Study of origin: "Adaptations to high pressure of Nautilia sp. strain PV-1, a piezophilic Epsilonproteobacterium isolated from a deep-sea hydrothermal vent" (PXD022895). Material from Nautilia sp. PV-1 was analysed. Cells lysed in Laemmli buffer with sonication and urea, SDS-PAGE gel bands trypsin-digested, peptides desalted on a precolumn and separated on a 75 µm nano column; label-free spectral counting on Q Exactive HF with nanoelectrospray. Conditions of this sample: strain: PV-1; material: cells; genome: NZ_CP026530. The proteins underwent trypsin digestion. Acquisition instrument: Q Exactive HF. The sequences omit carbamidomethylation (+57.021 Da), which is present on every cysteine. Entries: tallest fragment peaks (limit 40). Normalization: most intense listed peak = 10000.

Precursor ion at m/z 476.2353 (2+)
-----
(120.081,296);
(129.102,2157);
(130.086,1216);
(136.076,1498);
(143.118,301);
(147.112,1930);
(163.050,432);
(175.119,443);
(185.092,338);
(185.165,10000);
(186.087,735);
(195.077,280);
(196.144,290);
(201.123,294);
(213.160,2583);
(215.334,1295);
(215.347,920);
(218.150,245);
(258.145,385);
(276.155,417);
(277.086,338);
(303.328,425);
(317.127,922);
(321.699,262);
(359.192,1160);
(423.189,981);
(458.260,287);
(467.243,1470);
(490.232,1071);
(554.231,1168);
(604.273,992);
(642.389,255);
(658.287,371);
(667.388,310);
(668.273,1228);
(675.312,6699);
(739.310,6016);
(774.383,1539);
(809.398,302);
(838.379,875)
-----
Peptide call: LVANMM[+15.9949]EK 95%
Mods: oxidation on M6 | Mass error: -0.5 ppm | Share of listed intensity explained: 80% | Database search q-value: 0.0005 | Source protein: Ribose-phosphate pyrophosphokinase (prs, B9L802) | Location: 110-117 | Observed mass: 950.456 Da
Assignments: 129.102 = y1-H2O; 130.086 = y1-NH3; 147.112 = y1; 185.165 = a2; 186.087 = internal-AN; 213.160 = b2; 258.145 = y2-H2O; 276.155 = y2; 277.086 = internal-M[+15.9949]E; 317.127 = internal-ANM; 359.192 = y3-CH4SO; 423.189 = y3; 490.232 = y4-CH4SO; 554.231 = y4; 604.273 = y5-CH4SO; 668.273 = y5; 675.312 = y6-CH4SO; 739.310 = y6; 774.383 = y7-CH4SO; 838.379 = y7